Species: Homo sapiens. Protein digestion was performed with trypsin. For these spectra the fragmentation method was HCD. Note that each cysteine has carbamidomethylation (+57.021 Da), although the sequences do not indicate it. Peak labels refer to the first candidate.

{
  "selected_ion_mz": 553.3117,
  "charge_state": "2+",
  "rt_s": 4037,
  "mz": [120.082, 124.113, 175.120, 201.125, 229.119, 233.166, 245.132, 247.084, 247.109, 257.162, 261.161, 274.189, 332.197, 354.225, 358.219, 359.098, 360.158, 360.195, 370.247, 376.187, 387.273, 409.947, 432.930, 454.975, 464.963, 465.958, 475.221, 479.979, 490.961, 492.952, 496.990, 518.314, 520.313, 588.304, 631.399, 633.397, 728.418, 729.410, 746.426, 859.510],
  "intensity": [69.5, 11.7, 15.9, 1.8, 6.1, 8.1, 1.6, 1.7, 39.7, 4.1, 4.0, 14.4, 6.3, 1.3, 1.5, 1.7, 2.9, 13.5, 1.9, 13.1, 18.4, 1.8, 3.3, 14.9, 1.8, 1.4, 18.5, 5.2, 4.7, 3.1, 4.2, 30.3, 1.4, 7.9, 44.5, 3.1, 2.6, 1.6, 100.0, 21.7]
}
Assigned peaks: y1 +R = 175.12 | y2 +V = 274.19 | y3 +L = 387.27 | y4 +M = 518.31 | y5 +L = 631.40 | y6 +D = 746.43 | y7 +L = 859.51 | b2 +[+42.0106]-GF = 247.11 | b3 +L = 360.20 | b4 +D = 475.22 | b5 +L = 588.30 | y2-NH3 = 257.16 | y3-NH3 = 370.25 | y6-H2O = 728.42 | a3 = 332.20 | int. LD-CO = 201.13 | int. LD = 229.12 | int. FL-CO = 233.17 | int. LM = 245.13 | int. FL = 261.16 | int. LML = 358.22 | int. DLM = 360.16 | int. FLD = 376.19 | immonium F = 120.08
Peptide matches:
* [+42.0106]-GFLDLMLVR | 99%
Elemental formula: C51H84N12O13S | Monoisotopic mass: 1104.6002 Da | Matched intensity: 88% | Species: Homo sapiens | Residues the ladder does not order: G1-F2